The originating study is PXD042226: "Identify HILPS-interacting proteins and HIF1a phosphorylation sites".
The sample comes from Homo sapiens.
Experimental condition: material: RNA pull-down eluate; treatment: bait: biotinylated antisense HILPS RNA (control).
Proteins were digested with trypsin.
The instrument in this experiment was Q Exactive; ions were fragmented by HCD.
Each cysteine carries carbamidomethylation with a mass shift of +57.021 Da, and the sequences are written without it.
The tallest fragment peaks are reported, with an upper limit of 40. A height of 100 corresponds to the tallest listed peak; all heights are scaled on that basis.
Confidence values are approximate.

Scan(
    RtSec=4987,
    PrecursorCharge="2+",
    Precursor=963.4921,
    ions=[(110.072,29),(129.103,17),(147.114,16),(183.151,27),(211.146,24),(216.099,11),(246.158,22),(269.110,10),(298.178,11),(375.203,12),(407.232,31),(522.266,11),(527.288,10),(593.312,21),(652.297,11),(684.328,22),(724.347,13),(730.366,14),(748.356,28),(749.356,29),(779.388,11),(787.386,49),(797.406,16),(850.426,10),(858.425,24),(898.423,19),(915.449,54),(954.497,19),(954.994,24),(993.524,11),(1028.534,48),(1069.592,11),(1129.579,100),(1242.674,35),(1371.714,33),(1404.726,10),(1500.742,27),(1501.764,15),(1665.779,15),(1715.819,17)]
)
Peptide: PLSQEEITLQGHAFEAR (confidence 99%)
PTMs: none
Elemental formula: C84H132N24O28
Monoisotopic mass: 1924.9643 Da
Mass error: +2.8 ppm
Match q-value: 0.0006
Protein: Methylcrotonoyl-CoA carboxylase subunit alpha, mitochondrial (MCCC1, Q96RQ3)
Location: 369-385
Organism: Homo sapiens
Precursor neutral mass: 1924.970 Da
Residues whose order the peaks leave open: P1-L2, A16-R17
Peak labels:
y10	1129.579
y8	915.449
y7	787.386
y9	1028.534
y11	1242.674
y12	1371.714
Imm-H	110.072
a2	183.151
y13	1500.742
b2	211.146
p-17^2	954.994
y15^2	858.425
y2	246.158
b6	684.328
y5	593.312
p-18^2	954.497
y8-17	898.423
y15	1715.819
b7	797.406
y6	730.366
y3	375.203
b9-18	993.524
b7-18	779.388
y4	522.266
int. SQ	216.099
b3	298.178
b13	1404.726